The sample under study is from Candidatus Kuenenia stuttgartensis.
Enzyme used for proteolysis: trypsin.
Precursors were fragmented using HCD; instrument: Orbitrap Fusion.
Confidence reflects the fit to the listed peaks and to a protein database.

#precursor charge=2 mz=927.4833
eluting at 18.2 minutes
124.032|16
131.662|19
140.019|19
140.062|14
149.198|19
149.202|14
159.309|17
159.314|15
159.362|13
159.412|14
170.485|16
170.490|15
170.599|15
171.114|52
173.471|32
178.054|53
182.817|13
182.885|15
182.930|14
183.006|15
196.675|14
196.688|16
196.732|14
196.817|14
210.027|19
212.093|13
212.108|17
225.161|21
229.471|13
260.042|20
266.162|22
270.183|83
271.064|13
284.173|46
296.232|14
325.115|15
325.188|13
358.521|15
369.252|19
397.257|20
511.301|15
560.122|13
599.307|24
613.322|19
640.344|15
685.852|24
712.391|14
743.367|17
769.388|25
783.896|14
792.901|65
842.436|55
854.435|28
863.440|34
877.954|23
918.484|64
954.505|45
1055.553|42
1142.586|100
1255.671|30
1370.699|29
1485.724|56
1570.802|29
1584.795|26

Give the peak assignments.
y2 +HK 284.173; y3 +I 397.257; y4 +N 511.301; y5 +E 640.344; y6 +E 769.388; y8 +GK 954.505; y9 +T 1055.553; y10 +S 1142.586; y11 +L 1255.671; y12 +D 1370.699; y12(2+) 685.852; y13 +D 1485.724; y13(2+) 743.367; y14 +V 1584.795; y14(2+) 792.901; y15(2+) +V 842.436; y16(2+) +A 877.954; b2 +VA 171.114; b3 +V 270.183; b4 +V 369.252; b6 +DD 599.307; b7 +L 712.391; b15 1570.802; b16(2+) +H 854.435; y2-H2O 266.162; y14-H2O(2+) 783.896; precursor-H2O(2+) 918.484

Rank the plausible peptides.
VAVVDDLSTGKEENIHK
Match confidence: almost certain

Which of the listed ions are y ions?
y2, y3, y4, y5, y6, y8, y9, y10, y11, y12, y13, y14, y15 and y16.

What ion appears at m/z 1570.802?
The ion b15 gives the peak at m/z 1570.802; it corresponds to the first 15 residues (VAVVDDLSTGKEENI), charge 1+.